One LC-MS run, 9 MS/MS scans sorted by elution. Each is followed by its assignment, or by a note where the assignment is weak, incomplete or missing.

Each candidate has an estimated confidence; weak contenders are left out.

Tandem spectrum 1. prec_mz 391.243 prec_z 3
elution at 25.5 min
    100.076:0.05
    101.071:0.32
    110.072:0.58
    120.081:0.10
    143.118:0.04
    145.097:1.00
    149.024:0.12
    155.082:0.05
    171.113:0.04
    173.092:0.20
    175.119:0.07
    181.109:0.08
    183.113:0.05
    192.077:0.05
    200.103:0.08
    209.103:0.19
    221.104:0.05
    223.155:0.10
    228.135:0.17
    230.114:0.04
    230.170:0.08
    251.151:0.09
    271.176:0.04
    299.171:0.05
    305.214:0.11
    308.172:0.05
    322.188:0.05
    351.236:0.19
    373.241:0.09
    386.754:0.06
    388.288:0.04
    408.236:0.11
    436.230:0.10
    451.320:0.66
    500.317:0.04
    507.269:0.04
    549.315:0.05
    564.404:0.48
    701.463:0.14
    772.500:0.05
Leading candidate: TAGAVAHLK(tmtpro)
Certainty: very high, 99%
Close rivals: n/a
Labelled peaks:
| m/z | ion |
|---|---|
| 110.072 | H immonium |
| 143.118 | AV-CO internal |
| 145.097 | a2 |
| 155.082 | b2-H2O |
| 171.113 | AV internal |
| 173.092 | b2 |
| 181.109 | AH-CO internal |
| 200.103 | AGA internal |
| 209.103 | AH internal |
| 223.155 | HL-CO internal |
| 228.135 | GAV internal |
| 230.114 | b3 |
| 251.151 | HL internal |
| 299.171 | AGAV internal |
| 305.214 | whole tag |
| 308.172 | VAH internal |
| 322.188 | AHL internal |
| 351.236 | y3²⁺ |
| 386.754 | y4²⁺ |
| 451.320 | y1 |
| 500.317 | y7²⁺ |
| 564.404 | y2 |
| 701.463 | y3 |
| 772.500 | y4 |

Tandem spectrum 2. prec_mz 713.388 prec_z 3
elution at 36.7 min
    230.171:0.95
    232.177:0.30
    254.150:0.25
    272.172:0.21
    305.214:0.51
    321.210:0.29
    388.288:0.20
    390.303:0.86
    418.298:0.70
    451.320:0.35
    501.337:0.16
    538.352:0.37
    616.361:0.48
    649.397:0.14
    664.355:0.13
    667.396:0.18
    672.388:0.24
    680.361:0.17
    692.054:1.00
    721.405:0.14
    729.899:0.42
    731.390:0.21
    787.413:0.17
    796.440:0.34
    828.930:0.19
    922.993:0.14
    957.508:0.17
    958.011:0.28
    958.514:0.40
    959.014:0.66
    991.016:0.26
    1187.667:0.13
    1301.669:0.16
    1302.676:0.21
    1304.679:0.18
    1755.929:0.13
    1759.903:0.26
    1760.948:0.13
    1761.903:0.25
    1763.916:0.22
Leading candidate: (tmtpro)-IM(ox)N(deam)DK(tmtpro)DEESK(tmtpro)
Certainty: very high, 99%
Close rivals: n/a
Labelled peaks:
| m/z | ion |
|---|---|
| 305.214 | whole tag |
| 390.303 | a1 |
| 418.298 | b1 |
| 451.320 | y1 |
| 501.337 | b2-CH4SO |
| 538.352 | y2 |
| 616.361 | b3-CH4SO |
| 667.396 | y3 |
| 672.388 | y6²⁺ |
| 680.361 | b3 |
| 692.054 | p-CH4SO³⁺ |
| 729.899 | y7²⁺ |
| 731.390 | b4-CH4SO |
| 787.413 | y8²⁺ |
| 796.440 | y4 |

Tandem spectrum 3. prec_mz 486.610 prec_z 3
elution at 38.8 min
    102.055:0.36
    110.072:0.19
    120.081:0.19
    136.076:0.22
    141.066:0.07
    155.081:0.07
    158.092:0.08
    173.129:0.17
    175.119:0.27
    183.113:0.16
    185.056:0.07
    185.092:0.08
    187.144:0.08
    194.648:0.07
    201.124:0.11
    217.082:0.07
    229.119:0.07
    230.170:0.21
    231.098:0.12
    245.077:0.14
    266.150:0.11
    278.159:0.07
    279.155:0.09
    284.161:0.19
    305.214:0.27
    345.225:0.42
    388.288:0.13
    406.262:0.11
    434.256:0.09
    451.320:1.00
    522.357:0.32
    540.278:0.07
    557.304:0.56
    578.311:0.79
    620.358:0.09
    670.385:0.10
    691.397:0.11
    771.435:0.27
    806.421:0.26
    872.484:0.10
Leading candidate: (tmtpro)-TGDLDEAK(tmtpro) via the M+1 peak
Certainty: very high, 99%
Close rivals: n/a
Labelled peaks:
| m/z | ion |
|---|---|
| 102.055 | E immonium |
| 305.214 | whole tag |
| 406.262 | b1 |
| 451.320 | y1 |
| 522.357 | y2 |
| 578.311 | b3 |
| 691.397 | b4 |
| 806.421 | b5 |

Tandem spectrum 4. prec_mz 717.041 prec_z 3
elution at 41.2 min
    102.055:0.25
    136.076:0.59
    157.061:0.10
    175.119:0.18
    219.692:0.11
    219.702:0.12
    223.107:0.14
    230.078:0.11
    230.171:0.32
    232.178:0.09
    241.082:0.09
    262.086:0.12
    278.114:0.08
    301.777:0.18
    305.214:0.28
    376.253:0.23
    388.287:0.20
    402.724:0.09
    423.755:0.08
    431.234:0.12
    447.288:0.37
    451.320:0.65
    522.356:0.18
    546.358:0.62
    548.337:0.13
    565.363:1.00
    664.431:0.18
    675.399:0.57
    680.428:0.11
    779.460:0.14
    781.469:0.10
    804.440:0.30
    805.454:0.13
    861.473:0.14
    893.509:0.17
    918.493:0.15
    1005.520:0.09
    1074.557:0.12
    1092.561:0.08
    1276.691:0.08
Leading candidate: (tmtpro)-AAVEEGGSSYNDVNK(tmtpro) via the M+1 peak
Certainty: very high, 99%
Close rivals: n/a
Labelled peaks:
| m/z | ion |
|---|---|
| 102.055 | E immonium |
| 136.076 | Y immonium |
| 230.078 | ND internal |
| 278.114 | YN internal |
| 305.214 | whole tag |
| 376.253 | b1 |
| 447.288 | b2 |
| 451.320 | y1 |
| 546.358 | b3 |
| 548.337 | y2-NH3 |
| 565.363 | y2 |
| 664.431 | y3 |
| 675.399 | b4 |
| 779.460 | y4 |
| 804.440 | b5 |
| 861.473 | b6 |
| 893.509 | y5 |
| 918.493 | b7 |
| 1005.520 | b8 |
| 1074.557 | b9-H2O |
| 1092.561 | b9 |

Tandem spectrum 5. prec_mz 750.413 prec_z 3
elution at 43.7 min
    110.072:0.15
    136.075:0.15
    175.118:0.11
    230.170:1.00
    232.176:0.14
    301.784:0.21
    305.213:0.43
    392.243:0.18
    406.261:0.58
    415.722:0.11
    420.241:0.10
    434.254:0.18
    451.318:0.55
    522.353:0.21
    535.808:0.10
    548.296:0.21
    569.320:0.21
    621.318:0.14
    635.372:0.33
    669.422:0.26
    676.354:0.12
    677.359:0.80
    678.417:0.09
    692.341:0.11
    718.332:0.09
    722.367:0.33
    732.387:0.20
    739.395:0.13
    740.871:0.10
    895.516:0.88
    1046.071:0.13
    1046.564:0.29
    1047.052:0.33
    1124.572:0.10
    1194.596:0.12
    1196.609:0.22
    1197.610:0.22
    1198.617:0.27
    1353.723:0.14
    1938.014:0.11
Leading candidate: (tmtpro)-EEEK(tmtpro)NDPEFAK(tmtpro) via the M+1 peak
Certainty: very high, 99%
Close rivals: n/a
Labelled peaks:
| m/z | ion |
|---|---|
| 305.213 | whole tag |
| 406.261 | a1 |
| 434.254 | b1 |
| 451.318 | y1 |
| 522.353 | y2 |
| 669.422 | y3 |
| 677.359 | b6²⁺ |
| 692.341 | b3 |
| 895.516 | y5 |
| 1124.572 | y7 |
| 1353.723 | b6 |

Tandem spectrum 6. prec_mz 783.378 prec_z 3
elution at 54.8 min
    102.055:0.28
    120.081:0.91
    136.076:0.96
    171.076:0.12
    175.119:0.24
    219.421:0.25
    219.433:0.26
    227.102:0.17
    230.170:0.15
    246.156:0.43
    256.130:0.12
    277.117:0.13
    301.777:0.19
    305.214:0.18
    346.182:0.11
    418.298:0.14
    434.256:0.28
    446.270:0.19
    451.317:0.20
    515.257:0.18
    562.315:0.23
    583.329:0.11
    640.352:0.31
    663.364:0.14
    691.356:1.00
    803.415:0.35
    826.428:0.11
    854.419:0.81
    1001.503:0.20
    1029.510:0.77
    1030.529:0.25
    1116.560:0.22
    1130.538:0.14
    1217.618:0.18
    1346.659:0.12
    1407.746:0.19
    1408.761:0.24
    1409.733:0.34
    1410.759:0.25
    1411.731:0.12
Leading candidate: (tmtpro)-EQEYFETSPEYGHLASR via the M+1 peak
Certainty: very high, 99%
Close rivals: n/a
Labelled peaks:
| m/z | ion |
|---|---|
| 102.055 | E immonium |
| 120.081 | F immonium |
| 136.076 | Y immonium |
| 175.119 | y1 |
| 227.102 | PE internal |
| 277.117 | FE internal |
| 305.214 | whole tag |
| 434.256 | b1 |
| 446.270 | y4 |
| 515.257 | y9²⁺ |
| 562.315 | b2 |
| 583.329 | y5 |
| 640.352 | y6 |
| 663.364 | a3 |
| 691.356 | b3 |
| 803.415 | y7 |
| 826.428 | a4 |
| 854.419 | b4 |
| 1029.510 | y9 |
| 1130.538 | b6 |

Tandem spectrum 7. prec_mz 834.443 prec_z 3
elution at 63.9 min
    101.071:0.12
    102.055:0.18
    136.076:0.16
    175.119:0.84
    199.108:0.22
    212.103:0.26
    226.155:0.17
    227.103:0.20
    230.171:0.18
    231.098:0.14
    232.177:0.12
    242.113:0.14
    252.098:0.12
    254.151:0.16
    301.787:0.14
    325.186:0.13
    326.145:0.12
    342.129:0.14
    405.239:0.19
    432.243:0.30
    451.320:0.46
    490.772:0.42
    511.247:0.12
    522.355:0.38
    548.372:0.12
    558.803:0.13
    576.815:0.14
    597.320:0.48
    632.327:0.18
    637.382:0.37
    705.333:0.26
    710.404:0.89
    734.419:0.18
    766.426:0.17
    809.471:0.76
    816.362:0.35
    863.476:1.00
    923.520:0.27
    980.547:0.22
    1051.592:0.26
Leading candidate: (tmtpro)-YEIVNGATEVEGAPEDAK(tmtpro) via the M+1 peak
Certainty: very high, 99%
Close rivals: n/a
Labelled peaks:
| m/z | ion |
|---|---|
| 102.055 | E immonium |
| 136.076 | Y immonium |
| 199.108 | PE-CO internal |
| 227.103 | PE internal |
| 231.098 | TE internal |
| 342.129 | PED internal |
| 432.243 | y5²⁺ |
| 451.320 | y1 |
| 522.355 | y2 |
| 597.320 | b2 |
| 637.382 | y3 |
| 710.404 | b3 |
| 766.426 | y4 |
| 809.471 | b4 |
| 863.476 | y5 |
| 923.520 | b5 |
| 980.547 | b6 |

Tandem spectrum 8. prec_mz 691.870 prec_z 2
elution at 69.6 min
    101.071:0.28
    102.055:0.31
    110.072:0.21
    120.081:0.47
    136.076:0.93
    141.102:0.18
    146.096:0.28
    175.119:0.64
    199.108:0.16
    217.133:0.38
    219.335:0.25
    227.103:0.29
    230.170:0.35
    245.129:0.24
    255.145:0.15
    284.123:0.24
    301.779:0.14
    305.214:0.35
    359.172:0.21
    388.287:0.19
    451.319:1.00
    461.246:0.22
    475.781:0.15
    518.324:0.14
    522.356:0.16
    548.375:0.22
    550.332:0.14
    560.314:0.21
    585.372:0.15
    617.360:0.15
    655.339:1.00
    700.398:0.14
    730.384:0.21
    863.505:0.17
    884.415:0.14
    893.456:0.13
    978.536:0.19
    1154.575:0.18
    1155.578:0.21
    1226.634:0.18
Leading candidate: (tmtpro)-DFDDSLLPR via the M+1 peak
Certainty: moderate, 65%
Close rivals: n/a
Labelled peaks:
| m/z | ion |
|---|---|
| 120.081 | F immonium |
| 175.119 | y1 |
| 255.145 | y2-NH3 |
| 305.214 | whole tag |
| 585.372 | y5 |
| 700.398 | y6 |

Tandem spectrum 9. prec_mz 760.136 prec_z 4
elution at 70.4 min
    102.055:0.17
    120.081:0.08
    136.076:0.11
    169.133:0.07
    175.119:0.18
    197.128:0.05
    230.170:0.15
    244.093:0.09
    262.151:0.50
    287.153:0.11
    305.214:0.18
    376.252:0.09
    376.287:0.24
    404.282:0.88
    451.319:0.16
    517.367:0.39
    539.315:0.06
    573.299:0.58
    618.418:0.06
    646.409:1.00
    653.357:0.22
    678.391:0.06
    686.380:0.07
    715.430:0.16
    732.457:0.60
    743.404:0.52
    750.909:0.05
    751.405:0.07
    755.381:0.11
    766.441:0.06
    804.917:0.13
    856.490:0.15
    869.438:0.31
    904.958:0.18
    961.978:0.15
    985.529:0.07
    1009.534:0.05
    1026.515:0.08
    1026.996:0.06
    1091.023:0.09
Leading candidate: (tmtpro)-AYNLQDAGRDTVEANEELGLPVDSR via the M+1 peak
Certainty: very high, 99%
Close rivals: n/a
Labelled peaks:
| m/z | ion |
|---|---|
| 102.055 | E immonium |
| 136.076 | Y immonium |
| 169.133 | PV-CO internal |
| 175.119 | y1 |
| 197.128 | PV internal |
| 244.093 | QD internal |
| 262.151 | y2 |
| 287.153 | y5²⁺ |
| 305.214 | whole tag |
| 376.252 | b1 |
| 539.315 | b2 |
| 573.299 | y5 |
| 653.357 | b3 |
| 686.380 | y6 |
| 743.404 | y7 |
| 755.381 | b11²⁺ |
| 766.441 | b4 |
| 804.917 | b12²⁺ |
| 856.490 | y8 |
| 869.438 | b13²⁺ |
| 904.958 | b14²⁺ |
| 961.978 | b15²⁺ |
| 985.529 | y9 |
| 1009.534 | b6 |
| 1091.023 | b17²⁺ |

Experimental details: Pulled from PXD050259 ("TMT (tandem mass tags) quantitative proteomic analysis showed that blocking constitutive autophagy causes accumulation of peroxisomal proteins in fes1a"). Sample organism: Arabidopsis thaliana. Experimental condition: material: seedlings; medium: MS solid medium. Proteins were proteolysed with trypsin. Instrument used: Q Exactive HF. Fragmentation used: HCD.